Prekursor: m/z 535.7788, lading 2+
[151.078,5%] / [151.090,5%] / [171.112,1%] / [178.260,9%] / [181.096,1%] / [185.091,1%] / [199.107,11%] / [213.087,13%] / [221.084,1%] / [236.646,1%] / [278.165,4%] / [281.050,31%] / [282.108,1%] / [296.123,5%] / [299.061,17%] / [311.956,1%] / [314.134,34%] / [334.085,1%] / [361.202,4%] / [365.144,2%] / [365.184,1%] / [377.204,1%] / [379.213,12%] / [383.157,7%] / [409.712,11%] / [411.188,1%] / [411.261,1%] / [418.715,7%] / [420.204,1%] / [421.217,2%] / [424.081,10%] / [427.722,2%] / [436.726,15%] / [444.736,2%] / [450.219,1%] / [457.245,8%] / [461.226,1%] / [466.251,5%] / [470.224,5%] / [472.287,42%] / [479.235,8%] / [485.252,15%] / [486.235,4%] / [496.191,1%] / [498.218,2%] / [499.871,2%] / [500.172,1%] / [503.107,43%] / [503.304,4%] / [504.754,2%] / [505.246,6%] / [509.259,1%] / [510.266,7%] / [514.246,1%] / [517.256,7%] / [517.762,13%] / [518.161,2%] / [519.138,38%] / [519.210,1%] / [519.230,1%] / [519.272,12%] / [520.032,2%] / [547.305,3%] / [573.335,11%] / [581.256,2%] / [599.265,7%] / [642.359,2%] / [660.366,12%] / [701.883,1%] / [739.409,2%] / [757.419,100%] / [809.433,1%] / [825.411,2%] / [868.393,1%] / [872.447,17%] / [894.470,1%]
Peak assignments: [(757.42, "y7"), (472.29, "y4"), (314.13, "b3"), (872.45, "y8"), (485.25, "y9++"), (436.73, "y8++"), (213.09, "int PD"), (379.21, "y7++"), (660.37, "y6"), (199.11, "b2"), (573.34, "y5"), (599.27, "b6"), (296.12, "b3-H2O"), (470.22, "b9++"), (278.17, "y5-H2O++"), (739.41, "y7-H2O"), (498.22, "b5"), (581.26, "b6-H2O"), (642.36, "y6-H2O"), (427.72, "y8-H2O++"), (171.11, "a2"), (411.19, "b4"), (461.23, "b9-H2O++"), (185.09, "int PS"), (181.10, "b2-H2O")]
Candidates:
  TPDPSTPSRL	99%
Modifications: none | Elemental formula: C45H75N13O17 | Calculated mass: 1069.5404 Da | Matched intensity: 51% | Cleavages seen: 7 of 9 | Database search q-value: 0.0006 | Species: Homo sapiens | Measured neutral mass: 1069.543 Da | Stretches of unproven order: P7-R9

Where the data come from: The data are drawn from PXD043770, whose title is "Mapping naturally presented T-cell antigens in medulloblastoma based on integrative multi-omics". Taxonomy: Homo sapiens. Recorded for this sample: material: brain tumor tissue; clinical group: medulloblastoma; extract: HLA class I immunoprecipitation (W6/32). Keep in mind that nobody digested this sample with a protease before measuring it. Recorded with CID fragmentation (instrument: Orbitrap Fusion Lumos).